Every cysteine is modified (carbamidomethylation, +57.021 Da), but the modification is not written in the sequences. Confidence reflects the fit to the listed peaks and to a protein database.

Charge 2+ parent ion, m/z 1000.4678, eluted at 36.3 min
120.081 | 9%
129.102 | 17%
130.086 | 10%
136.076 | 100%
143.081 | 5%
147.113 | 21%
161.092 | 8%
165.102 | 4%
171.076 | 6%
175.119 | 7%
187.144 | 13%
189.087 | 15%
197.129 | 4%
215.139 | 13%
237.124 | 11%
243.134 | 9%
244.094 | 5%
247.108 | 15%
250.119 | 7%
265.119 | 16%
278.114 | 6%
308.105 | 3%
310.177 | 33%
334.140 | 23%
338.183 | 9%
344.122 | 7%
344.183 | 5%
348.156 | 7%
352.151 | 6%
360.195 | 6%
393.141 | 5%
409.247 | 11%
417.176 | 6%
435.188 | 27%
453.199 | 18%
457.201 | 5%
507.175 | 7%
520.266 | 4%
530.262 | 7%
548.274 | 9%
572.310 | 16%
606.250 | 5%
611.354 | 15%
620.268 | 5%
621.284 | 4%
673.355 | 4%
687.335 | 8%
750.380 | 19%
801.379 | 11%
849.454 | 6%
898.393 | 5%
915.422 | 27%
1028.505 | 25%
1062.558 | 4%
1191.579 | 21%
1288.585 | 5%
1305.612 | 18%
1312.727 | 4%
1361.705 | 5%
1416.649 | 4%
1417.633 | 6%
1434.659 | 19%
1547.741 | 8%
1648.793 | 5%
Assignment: STYTLENYLNNDYVYK (high, 99%)
Mods: none
Precursor mass error: -0.0 ppm
Measured neutral mass: 1998.921 Da
Order not shown by the fragments: S1-T2
Fragment annotation:
120.081 | 9% ?
129.102 | 17% y1-H2O
130.086 | 10% y1-NH3
136.076 | 100% immonium Y
143.081 | 5% ?
147.113 | 21% y1
161.092 | 8% a2
165.102 | 4% ?
171.076 | 6% b2-H2O
175.119 | 7% ?
187.144 | 13% int TL-CO
189.087 | 15% b2
197.129 | 4% int TL-H2O
215.139 | 13% int TL
237.124 | 11% int TY-CO
243.134 | 9% int LE
244.094 | 5% int EN
247.108 | 15% int TY-H2O
250.119 | 7% int NY-CO
265.119 | 16% int TY
278.114 | 6% int NY
308.105 | 3% ?
310.177 | 33% y2
334.140 | 23% b3-H2O
338.183 | 9% ?
344.122 | 7% int NND
344.183 | 5% int TLE
348.156 | 7% ?
352.151 | 6% b3
360.195 | 6% ?
393.141 | 5% int NDY
409.247 | 11% y3
417.176 | 6% ?
435.188 | 27% b4-H2O
453.199 | 18% b4
457.201 | 5% int LNND
507.175 | 7% ?
520.266 | 4% ?
530.262 | 7% ?
548.274 | 9% b5-H2O
572.310 | 16% y4
606.250 | 5% ?
611.354 | 15% ?
620.268 | 5% ?
621.284 | 4% ?
673.355 | 4% ?
687.335 | 8% y5
750.380 | 19% ?
801.379 | 11% y6
849.454 | 6% ?
898.393 | 5% y7-NH3
915.422 | 27% y7
1028.505 | 25% y8
1062.558 | 4% ?
1191.579 | 21% y9
1288.585 | 5% y10-NH3
1305.612 | 18% y10
1312.727 | 4% ?
1361.705 | 5% ?
1416.649 | 4% y11-H2O
1417.633 | 6% y11-NH3
1434.659 | 19% y11
1547.741 | 8% y12
1648.793 | 5% y13

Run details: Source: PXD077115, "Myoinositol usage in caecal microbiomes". Sample from Gallus gallus. The study asks how gut bacteria of laying hens use myo-inositol, using anaerobic enrichment cultures from ileal and caecal digesta of three hens grown in minimal medium without myo-inositol, with unlabelled myo-inositol or with 13C-labelled myo-inositol. Cultures were sampled over a 36 h time course for metaproteomics with protein stable-isotope probing and 13C-NMR metabolomics. Sample details: material: enrichment culture cell pellet from caecal digesta; treatment: 13C-labelled myo-inositol, 1 mM; dose: 1 mM; time: 8 hour incubation; medium: anaerobic minimal medium, 39 °C. Protein cleavage by trypsin. Measured on Q Exactive HF (HCD).